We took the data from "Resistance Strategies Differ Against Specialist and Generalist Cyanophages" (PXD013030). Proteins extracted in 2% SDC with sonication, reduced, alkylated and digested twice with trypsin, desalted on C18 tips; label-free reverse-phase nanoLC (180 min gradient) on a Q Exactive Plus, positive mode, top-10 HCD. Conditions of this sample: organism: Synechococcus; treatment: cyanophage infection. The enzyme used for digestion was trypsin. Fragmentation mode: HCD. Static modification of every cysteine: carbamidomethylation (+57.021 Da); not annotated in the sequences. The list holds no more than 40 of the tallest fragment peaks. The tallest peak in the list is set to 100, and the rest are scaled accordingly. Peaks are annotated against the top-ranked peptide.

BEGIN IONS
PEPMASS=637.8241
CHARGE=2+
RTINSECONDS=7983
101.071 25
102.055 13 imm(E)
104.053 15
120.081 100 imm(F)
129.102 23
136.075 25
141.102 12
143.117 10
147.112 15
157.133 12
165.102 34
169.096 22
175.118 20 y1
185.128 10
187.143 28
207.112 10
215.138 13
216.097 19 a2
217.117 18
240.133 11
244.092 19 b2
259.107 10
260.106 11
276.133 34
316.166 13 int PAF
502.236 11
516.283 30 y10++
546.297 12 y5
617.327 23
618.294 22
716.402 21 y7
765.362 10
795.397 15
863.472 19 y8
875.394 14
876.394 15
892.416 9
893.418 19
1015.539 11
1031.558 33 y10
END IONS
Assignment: NEPAFVASVANR
Posterior probability: 99%
Elemental formula: C55H87N17O18 | Share of listed intensity explained: 38% | Bonds covered: 5 of 11 | Precursor neutral mass: 1273.634 Da | Stretches of unproven order: N1-E2, P3-A4, V6-A7, S8-N11